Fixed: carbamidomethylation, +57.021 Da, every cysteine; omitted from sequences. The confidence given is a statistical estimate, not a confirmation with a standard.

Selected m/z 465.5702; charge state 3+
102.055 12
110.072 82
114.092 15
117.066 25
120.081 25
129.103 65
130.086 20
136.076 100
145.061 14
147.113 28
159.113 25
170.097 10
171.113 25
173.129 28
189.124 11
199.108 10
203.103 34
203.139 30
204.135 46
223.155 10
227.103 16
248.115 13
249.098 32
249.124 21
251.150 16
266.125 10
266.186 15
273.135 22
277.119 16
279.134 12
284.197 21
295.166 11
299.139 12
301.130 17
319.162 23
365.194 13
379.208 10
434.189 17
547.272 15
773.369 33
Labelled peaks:
110.072 immonium H
129.103 y1-H2O+
204.135 y2+
773.369 y7+
147.113 y1+
117.066 a2+
319.162 y3+
130.086 y1-NH3+
434.189 y4+
547.272 y5+
145.061 b2+
365.194 int(VQH)
102.055 immonium E
379.208 int(QHL)
Leading candidate: GSVQHLPELDDGK (prob. 99%)
Calculated monoisotopic mass: 1393.6838 Da; Precursor error: +3.6 ppm; Share of listed intensity explained: 42%; Bonds covered: 7 of 12; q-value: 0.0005; Protein's organism: Equus caballus; Measured neutral mass: 1393.689 Da

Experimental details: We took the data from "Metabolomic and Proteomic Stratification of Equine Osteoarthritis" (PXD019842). The material is from Equus caballus. Sample conditions: material: synovial fluid; extract: ProteoMiner depleted. The sample was digested using trypsin. Acquired on Q Exactive.